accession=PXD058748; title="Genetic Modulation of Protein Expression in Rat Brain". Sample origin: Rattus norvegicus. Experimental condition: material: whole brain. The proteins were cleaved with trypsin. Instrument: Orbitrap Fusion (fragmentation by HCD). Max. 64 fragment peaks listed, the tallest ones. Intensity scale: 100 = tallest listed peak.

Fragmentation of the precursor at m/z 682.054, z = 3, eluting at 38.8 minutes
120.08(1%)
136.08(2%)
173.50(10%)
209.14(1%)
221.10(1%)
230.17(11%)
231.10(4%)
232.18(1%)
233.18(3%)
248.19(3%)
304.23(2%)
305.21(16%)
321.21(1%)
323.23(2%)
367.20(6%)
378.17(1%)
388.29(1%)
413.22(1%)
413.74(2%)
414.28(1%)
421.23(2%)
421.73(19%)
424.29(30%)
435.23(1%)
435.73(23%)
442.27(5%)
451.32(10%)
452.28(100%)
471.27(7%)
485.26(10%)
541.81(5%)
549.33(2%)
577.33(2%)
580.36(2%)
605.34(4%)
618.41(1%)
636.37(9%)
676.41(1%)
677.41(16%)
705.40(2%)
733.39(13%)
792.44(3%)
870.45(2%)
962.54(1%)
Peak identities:
m/z 451.32: y1 +K(+304.21)
m/z 580.36: y2 +E
m/z 677.41: y3 +P
m/z 792.44: y4 +D
m/z 962.54: y6 +AV
m/z 442.27: b1 +(+304.21)-H
m/z 605.34: b2 +Y
m/z 733.39: b3 +Q
m/z 367.20: b3(2+)
m/z 870.45: b4 +H
m/z 435.73: b4(2+)
m/z 485.26: b5(2+) +V
m/z 541.81: b6(2+) +L
m/z 577.33: b7(2+) +A
m/z 414.28: a1
m/z 705.40: a3
m/z 136.08: immonium Y
m/z 305.21: cleaved tag
Sequence: (+304.21)-HYQHVLAVDPEK(+304.21)
ID confidence: 99%
Modified residues: a TMTpro tag on the N-terminus and a TMTpro tag on K12
Matched intensity: 36%
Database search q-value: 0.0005
From protein: Amyloid beta precursor like protein 2 (Aplp2, P15943)
Location: 512-523
Species: Rattus norvegicus
Neutral mass: 2043.140 Da